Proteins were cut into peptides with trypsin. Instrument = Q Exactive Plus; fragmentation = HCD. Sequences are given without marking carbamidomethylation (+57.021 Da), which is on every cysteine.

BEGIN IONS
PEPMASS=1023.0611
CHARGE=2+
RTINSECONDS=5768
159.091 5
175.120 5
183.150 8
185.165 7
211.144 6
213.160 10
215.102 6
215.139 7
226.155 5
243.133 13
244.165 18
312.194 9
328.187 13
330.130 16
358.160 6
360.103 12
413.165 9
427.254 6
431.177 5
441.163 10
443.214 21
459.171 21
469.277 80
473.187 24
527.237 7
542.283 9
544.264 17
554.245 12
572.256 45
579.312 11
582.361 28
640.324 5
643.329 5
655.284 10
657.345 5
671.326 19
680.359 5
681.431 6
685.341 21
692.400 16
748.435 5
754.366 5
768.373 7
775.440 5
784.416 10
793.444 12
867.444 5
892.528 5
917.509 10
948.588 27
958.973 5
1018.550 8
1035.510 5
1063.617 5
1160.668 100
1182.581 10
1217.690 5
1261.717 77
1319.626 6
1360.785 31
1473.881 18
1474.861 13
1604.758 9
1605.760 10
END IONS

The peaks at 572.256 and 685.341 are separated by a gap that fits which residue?
The observed gap, 113.085, agrees with the residue mass of leucine or isoleucine (L/I), 113.084.

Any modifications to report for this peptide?
Modifications to report: none.

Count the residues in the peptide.
Number of residues: 20.

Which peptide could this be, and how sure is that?
* IEDDVLVTPDGPIVLPGAPK | 99%

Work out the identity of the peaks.
1160.668 is y12, 469.277 is y5, 1261.717 is y13, 572.256 is b5, 1360.785 is y14, 582.361 is y6, 948.588 is y10, 473.187 is b4, 685.341 is b6, 459.171 is int EDDV, 443.214 is int DDVL, 244.165 is y2, 1473.881 is y15, 544.264 is a5, 330.130 is int DDV, 328.187 is int DVL, 243.133 is b2, 360.103 is int EDD, 554.245 is b5-H2O, 579.312 is int PDGPIV, 213.160 is int VL, 784.416 is b7, 183.150 is int PI-CO, 215.139 is a2, 185.165 is int VL-CO, 211.144 is int PI, 427.254 is int DVLV, 358.160 is b3, 215.102 is int DV, 681.431 is y7, 657.345 is a6, 1063.617 is y11, 867.444 is b8-H2O, 226.155 is y2-H2O

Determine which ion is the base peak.
m/z 1160.668 is labelled y12, which refers to the last 12 residues (PDGPIVLPGAPK), charge 1+.